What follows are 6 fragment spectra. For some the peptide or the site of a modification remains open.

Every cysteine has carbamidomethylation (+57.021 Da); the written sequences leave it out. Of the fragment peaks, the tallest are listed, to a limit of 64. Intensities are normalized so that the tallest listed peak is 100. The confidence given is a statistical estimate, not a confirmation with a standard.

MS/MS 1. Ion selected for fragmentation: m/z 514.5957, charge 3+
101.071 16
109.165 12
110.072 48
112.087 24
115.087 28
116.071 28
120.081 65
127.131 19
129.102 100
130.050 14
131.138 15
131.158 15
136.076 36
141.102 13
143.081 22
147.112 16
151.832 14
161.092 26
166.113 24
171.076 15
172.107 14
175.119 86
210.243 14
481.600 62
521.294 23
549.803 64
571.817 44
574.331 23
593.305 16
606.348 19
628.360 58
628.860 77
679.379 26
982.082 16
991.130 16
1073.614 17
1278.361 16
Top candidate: no reliable match

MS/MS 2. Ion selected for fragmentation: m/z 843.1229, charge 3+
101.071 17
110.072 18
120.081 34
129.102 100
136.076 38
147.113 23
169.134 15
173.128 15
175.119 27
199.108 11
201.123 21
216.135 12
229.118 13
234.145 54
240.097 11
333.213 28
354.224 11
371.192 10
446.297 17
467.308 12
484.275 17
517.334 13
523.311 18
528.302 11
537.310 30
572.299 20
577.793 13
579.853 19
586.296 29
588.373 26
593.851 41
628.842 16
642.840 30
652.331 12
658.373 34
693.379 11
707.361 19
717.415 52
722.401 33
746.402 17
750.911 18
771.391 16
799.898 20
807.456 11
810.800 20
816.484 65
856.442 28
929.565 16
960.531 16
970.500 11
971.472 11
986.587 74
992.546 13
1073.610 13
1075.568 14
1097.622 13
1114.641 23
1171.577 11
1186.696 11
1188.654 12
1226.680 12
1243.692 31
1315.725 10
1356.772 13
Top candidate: KRS[Phospho]IKYDSLLEQGLVEAALVSK [99%]
Formula: C109H188N29O37P; Matched intensity: 79%; Bond coverage: 16 of 21; Taxon: Homo sapiens
Peak annotations:
mz,ion
101.071,immonium Q
129.102,y1-18
136.076,immonium Y
147.113,y1
173.128,int SL-28
201.123,int SL
216.135,y2-18
229.118,int VE
234.145,y2
333.213,y3
354.224,b3-98
371.192,int LEQ
446.297,y4
467.308,b4-98
484.275,int LLEQ
517.334,y5
537.310,b9-98(2+)
586.296,b9(2+)
588.373,y6
593.851,b10-98(2+)
642.840,b10(2+)
658.373,b11-98(2+)
693.379,b5
707.361,b11(2+)
717.415,y7
722.401,b12-98(2+)
750.911,b13-98(2+)
771.391,b12(2+)
799.898,b13(2+)
807.456,b14-98(2+)
816.484,y8
856.442,b6
929.565,y9
960.531,b8-98
970.500,b16(2+)
971.472,b7
986.587,y10
992.546,b18-98(2+)
1073.610,b9-98
1097.622,y11-17
1114.641,y11
1171.577,b9
1186.696,b10-98
1243.692,y12
1315.725,b11-98
1356.772,y13

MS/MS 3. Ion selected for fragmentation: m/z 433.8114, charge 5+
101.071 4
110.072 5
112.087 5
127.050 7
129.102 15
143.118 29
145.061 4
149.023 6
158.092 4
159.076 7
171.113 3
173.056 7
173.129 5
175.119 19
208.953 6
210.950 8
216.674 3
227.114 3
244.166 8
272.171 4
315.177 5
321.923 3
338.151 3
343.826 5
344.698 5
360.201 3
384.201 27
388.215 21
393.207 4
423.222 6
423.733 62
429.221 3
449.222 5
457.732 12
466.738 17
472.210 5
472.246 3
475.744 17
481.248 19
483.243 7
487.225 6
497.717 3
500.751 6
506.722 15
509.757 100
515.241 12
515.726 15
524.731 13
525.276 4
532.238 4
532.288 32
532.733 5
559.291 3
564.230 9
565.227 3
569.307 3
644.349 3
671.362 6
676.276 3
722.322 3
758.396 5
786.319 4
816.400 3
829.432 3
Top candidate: KKS[Phospho]QHGAGSSVGDASRPPYR [65%]; alternatively KKSQHGAGS[Phospho]SVGDASRPPYR [15%]; alternatively KKSQHGAGSS[Phospho]VGDASRPPYR [15%]
The fragments leave the site open.
Taxon: Homo sapiens
Peak annotations (best match):
mz,ion
101.071,immonium Q
110.072,immonium H
112.087,immonium R-17
127.050,int GS-18
129.102,b2(2+)
145.061,int GS
158.092,y1-17
159.076,int AS
173.056,int GD
175.119,y1
315.177,int ASR
344.698,y5(2+)
360.201,b7-98(2+)
388.215,y6(2+)
423.733,y7(2+)
472.210,b9-18(2+)
475.744,b10-98(2+)
481.248,y8(2+)
500.751,y9-18(2+)
509.757,y9(2+)
515.726,b10-18(2+)
524.731,b10(2+)
525.276,b11-98(2+)
532.288,y4
559.291,y10(2+)
671.362,y5-17
758.396,y6-17
829.432,y7-17

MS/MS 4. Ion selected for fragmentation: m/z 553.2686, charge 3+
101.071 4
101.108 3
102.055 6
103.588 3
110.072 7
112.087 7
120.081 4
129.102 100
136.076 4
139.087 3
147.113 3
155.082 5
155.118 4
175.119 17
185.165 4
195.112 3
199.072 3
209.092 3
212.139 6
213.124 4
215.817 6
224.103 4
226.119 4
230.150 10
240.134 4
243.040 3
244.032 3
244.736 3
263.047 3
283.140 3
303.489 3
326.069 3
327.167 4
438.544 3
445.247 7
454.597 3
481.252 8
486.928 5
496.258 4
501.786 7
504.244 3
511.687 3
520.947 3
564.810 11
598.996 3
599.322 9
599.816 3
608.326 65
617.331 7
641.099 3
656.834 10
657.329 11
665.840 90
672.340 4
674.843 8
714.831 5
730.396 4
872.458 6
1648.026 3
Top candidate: none found

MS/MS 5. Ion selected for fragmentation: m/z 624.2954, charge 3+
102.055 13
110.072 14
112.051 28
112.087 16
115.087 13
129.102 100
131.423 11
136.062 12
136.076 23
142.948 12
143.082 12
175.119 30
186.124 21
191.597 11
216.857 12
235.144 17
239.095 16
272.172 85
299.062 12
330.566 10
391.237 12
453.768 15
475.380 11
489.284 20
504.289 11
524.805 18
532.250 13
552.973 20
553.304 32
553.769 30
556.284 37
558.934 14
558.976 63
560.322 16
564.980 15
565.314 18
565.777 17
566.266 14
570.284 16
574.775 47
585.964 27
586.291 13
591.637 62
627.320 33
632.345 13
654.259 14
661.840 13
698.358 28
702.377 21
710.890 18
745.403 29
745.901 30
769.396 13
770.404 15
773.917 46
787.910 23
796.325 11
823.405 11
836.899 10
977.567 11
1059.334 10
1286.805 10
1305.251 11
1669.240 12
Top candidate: KGS[Phospho]GKRPAAAAAAGSAS[Phospho]PR [95%]
Formula: C70H125N27O29P2; Matched intensity: 32%; Bond coverage: 4 of 18; Taxon: Homo sapiens
Peak annotations:
mz,ion
112.087,immonium R-17
175.119,y1
186.124,b2
272.172,y2
453.768,b10-98(2+)
489.284,b11-98(2+)
524.805,b12-98(2+)
556.284,y6-98
560.322,b13-98(2+)
591.637,p-98(3+)
627.320,y7-98
632.345,b15-98(2+)
654.259,y6
698.358,y8-98
710.890,y16-98(2+)
769.396,y9-98
977.567,b11-98

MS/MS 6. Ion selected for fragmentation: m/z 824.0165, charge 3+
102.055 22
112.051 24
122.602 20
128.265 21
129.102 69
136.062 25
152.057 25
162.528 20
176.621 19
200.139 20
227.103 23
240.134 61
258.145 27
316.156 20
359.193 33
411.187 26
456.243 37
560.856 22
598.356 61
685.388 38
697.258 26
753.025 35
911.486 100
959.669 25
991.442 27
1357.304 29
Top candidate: no reliable match

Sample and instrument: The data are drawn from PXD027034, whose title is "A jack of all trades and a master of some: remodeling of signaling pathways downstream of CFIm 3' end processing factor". The sample was prepared from Homo sapiens. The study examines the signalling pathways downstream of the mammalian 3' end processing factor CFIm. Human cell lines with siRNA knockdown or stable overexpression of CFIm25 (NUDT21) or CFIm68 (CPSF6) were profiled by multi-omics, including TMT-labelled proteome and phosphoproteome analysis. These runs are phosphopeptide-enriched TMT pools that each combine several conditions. Acquisition was done on Q Exactive HF.